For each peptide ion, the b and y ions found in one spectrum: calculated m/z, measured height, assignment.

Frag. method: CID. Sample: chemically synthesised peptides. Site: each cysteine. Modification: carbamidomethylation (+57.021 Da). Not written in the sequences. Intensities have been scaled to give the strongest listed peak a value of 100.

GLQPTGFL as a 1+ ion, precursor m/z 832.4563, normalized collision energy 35
497.272	4	b5
534.292	100	y5
554.293	8	b6
662.351	13	y6
701.362	62	b7

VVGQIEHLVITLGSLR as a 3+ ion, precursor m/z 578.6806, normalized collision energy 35
199.144	3	b2
288.203	2	y2
323.698	4	y6++
375.235	10	y3
380.240	7	y7++
432.257	100	y4
438.751	5	b8++
488.285	21	b9++
544.827	16	b10++
545.341	28	y5
554.846	1	y10++
595.351	29	b11++
619.367	3	y11++
646.388	25	y6
651.893	42	b12++
675.909	2	y12++
680.403	14	b13++
723.919	5	b14++
739.938	1	y13++
759.472	25	y7
768.449	35	y14++
780.461	1	b15++
817.983	4	y15++
876.494	7	b8
975.562	13	b9
1088.646	5	b10
1189.694	3	b11

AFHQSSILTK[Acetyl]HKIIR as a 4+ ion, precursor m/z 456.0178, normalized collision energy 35
313.203	2	y7+++
329.651	2	b6++
333.724	2	y5++
350.898	17	y8+++
356.172	2	b3
386.193	4	b7++
388.592	8	y9+++
401.287	10	y3
417.603	2	y10+++
418.777	6	y6++
442.735	9	b8++
446.614	29	y11+++
469.301	41	y7++
484.230	2	b4
489.300	2	y12+++
511.956	2	b13+++
525.843	100	y8++
529.382	3	y4
534.986	19	y13+++
571.262	2	b5
578.311	2	b10++
582.385	14	y9++
584.009	6	y14+++
625.901	4	y10++
658.294	8	b6
666.441	1	y5
771.378	5	b7